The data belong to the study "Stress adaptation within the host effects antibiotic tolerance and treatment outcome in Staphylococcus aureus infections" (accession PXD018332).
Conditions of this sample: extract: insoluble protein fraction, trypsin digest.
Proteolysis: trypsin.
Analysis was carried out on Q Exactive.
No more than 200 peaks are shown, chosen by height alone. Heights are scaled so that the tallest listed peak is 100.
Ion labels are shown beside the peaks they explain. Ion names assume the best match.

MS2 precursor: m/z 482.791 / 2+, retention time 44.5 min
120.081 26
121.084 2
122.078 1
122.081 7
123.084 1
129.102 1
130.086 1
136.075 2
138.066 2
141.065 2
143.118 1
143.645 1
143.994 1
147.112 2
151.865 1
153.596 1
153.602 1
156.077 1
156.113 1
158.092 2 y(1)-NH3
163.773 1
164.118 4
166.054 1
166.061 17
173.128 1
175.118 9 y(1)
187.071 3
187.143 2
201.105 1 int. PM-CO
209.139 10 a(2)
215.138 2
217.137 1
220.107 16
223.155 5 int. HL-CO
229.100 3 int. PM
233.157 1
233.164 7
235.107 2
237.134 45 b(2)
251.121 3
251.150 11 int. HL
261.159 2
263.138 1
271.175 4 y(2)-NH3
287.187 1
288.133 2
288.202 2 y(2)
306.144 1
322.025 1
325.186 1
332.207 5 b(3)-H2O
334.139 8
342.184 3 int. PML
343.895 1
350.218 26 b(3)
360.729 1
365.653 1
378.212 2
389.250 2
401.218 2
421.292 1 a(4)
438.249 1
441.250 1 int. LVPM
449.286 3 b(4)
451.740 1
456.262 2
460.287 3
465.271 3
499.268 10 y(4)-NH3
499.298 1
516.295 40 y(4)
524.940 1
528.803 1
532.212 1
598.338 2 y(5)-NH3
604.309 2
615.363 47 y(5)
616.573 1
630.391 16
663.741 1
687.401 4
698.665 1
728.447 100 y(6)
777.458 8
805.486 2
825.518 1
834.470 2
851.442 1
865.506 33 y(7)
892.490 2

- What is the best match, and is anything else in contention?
  1. VHLVPMLR (secure, 99%)
Probable co-eluting peptide: ADFIGATIR [z=2] - b(2) at 187.071; b(3) at 334.139; y(3) at 389.250; y(4) at 460.287; y(6) at 630.391; y(7) at 777.458; y(8) at 892.490